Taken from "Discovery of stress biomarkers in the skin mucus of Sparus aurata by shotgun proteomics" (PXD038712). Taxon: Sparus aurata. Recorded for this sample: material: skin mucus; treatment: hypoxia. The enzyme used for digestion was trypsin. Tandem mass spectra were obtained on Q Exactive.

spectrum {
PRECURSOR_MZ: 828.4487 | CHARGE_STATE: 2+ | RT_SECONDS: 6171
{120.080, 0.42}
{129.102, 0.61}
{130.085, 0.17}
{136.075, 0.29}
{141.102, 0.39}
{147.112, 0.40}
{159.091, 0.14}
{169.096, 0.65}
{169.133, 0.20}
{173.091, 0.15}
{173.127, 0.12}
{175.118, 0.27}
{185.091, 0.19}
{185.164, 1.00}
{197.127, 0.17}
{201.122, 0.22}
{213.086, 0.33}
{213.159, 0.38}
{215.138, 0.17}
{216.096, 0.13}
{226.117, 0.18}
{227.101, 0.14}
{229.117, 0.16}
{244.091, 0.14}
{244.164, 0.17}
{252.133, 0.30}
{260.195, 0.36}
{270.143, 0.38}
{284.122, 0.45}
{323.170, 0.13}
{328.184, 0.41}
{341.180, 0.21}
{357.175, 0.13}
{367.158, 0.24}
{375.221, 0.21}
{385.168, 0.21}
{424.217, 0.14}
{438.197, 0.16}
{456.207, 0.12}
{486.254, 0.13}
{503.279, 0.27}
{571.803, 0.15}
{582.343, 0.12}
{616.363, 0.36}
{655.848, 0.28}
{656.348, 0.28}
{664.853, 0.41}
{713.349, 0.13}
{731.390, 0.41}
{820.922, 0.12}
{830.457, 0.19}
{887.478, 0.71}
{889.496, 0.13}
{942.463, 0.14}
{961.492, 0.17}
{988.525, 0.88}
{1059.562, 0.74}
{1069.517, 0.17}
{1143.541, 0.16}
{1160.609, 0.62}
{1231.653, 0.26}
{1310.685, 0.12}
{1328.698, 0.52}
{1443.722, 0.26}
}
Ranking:
* VIDPATATGVDLQDIK, 0.99
Chemical formula: C72H122N18O26
Calculated monoisotopic mass: 1654.8778 Da
Precursor error: +3.1 ppm
Bonds covered: 14 of 15
Fragment ions: 147.112 y1; 260.195 y2; 375.221 y3; 503.279 y4; 616.363 y5; 731.390 y6; 830.457 y7; 887.478 y8; 988.525 y9; 1059.562 y10; 1160.609 y11; 1231.653 y12; 1328.698 y13; 664.853 y13^2; 1443.722 y14; 213.159 b2; 328.184 b3; 129.102 y1-18; 130.085 y1-17; 486.254 y4-17; 571.803 y11-18^2; 1310.685 y13-18; 655.848 y13-18^2; 185.164 a2; 141.102 int. PA-28; 169.096 int. PA; 173.091 int. AT; 185.091 int. DP-28; 201.122 int. ID-28; 213.086 int. DP; 216.096 int. QD-28; 229.117 int. ID; 244.091 int. QD; 252.133 int. PAT-18; 270.143 int. PAT; 284.122 int. DPA; 341.180 int. PATA; 357.175 int. DLQ; 385.168 int. DPAT; 656.348 y13-18^2 M+1